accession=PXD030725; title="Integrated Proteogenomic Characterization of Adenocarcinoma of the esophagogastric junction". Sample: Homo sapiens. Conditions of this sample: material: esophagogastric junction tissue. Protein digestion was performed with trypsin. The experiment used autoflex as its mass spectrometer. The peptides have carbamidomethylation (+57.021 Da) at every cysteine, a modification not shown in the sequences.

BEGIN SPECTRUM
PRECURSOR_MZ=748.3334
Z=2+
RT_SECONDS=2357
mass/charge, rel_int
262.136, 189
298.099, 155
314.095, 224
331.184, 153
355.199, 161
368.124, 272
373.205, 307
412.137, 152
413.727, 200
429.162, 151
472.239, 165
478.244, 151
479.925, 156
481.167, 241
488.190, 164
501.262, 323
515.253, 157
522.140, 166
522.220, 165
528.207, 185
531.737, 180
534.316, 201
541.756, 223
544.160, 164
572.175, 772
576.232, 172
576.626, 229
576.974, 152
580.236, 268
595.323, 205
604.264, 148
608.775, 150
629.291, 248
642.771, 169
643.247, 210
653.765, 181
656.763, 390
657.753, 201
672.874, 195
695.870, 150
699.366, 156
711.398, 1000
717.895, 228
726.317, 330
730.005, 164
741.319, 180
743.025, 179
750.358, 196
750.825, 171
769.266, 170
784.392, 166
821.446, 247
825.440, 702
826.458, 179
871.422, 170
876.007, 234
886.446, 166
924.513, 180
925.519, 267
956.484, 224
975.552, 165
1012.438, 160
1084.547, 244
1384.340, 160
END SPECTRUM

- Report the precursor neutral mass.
  1494.652 Da, i.e. (m/z − 1.00728) × 2.

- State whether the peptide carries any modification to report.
  The answer is yes: cyclisation to pyroglutamate on the N-terminus.

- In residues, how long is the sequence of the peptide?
  Its length is 14 residues.

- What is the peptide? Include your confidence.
  [Gln->pyro-Glu]-QDANCVNPLGAPEK (fairly confident, 90%)

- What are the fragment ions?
  373.21 -> y3, 501.26 -> y5, 711.40 -> y7, 825.44 -> y8, 924.51 -> y9, 1084.55 -> y10, 298.10 -> b3, 412.14 -> b4, 572.18 -> b5, 355.20 -> y3-H2O, 488.19 -> int. NCVN

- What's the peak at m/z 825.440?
  m/z 825.440 represents y8, namely the last 8 residues (NPLGAPEK), charge 1+.

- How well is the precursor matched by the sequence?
  m/z calculated: 748.3459. Resulting error: -16.7 ppm.